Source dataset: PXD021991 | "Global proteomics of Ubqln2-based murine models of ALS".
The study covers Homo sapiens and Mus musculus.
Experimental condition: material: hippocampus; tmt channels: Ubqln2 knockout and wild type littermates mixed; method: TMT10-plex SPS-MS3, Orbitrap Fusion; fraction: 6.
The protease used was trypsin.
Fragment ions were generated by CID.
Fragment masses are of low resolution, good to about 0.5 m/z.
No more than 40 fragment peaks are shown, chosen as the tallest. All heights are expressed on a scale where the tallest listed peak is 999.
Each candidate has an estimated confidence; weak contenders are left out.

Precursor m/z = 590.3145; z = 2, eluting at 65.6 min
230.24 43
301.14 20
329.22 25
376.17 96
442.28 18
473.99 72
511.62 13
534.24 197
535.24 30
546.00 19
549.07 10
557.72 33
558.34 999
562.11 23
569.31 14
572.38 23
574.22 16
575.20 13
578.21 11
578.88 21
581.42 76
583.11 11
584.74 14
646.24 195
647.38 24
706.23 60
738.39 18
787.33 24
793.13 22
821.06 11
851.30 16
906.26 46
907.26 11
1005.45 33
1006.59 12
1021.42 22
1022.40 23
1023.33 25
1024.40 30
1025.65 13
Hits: {"[TMT6plex]-EDGDFLVR": "firm, 99%"}
Molecular formula: C49[13C]4H83N12[15N]O17
Calculated monoisotopic mass: 1178.6134 Da
Mass error: +0.9 ppm
Intensity explained: 29%
Neutral mass: 1178.614 Da
Order not shown by the fragments: E1-D2, G3-D4
Peak assignments:
230.24 43 none
301.14 20 none
329.22 25 none
376.17 96 none
442.28 18 none
473.99 72 b2
511.62 13 none
534.24 197 y4
535.24 30 y4 M+1
546.00 19 none
549.07 10 none
557.72 33 none
558.34 999 none
562.11 23 none
569.31 14 none
572.38 23 none
574.22 16 none
575.20 13 none
578.21 11 none
578.88 21 none
581.42 76 none
583.11 11 none
584.74 14 none
646.24 195 b4
647.38 24 b4 M+1
706.23 60 y6
738.39 18 none
787.33 24 none
793.13 22 b5
821.06 11 none
851.30 16 none
906.26 46 b6
907.26 11 b6 M+1
1005.45 33 b7
1006.59 12 b7 M+1
1021.42 22 none
1022.40 23 none
1023.33 25 none
1024.40 30 none
1025.65 13 none